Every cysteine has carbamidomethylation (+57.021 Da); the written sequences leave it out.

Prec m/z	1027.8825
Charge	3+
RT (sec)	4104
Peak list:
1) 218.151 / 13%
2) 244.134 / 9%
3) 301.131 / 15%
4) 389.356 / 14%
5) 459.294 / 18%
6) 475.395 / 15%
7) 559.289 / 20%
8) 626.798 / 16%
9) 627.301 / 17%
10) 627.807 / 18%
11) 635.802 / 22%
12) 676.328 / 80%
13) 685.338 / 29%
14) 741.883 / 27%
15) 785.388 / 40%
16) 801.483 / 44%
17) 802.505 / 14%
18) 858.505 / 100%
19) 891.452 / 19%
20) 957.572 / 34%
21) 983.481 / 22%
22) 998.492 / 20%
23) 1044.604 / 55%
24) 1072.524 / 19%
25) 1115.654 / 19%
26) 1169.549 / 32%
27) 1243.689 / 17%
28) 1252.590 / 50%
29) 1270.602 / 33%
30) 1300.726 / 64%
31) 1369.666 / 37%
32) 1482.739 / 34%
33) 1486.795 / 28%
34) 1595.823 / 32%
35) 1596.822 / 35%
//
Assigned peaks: y_2+ +AK (218.151), y_4+ +QL (459.294), y_8+ (801.483), y_9+ +G (858.505), y_10+ +V (957.572), y_11+ +S (1044.604), y_12+ +A (1115.654), y_14+ +GA (1243.689), y_15+ +G (1300.726), y_16+ +W (1486.795), b_5+ (559.289), b_7+ +PE (785.388), b_9+ +PT (983.481), b_11+ +GE (1169.549), b_12+ +T (1270.602), b_13+ +V (1369.666), b_14+ +L (1482.739), b_15+ +I (1595.823), b_12-H2O+ (1252.590), internal-WGG (301.131), b_15+ isotope (1596.822)
Top hit: FPSLNPEPTGETVLIWGGAASVGGTAIQLAK, about even or PFSLNPEPTGETVLIWGGAASVGGTAIQLAK, about even
The order of two neighbouring residues is in doubt.

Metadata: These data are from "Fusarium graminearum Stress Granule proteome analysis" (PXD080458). The sample derives from Fusarium graminearum. Enzymatic digestion was performed using trypsin. Recorded on Q Exactive.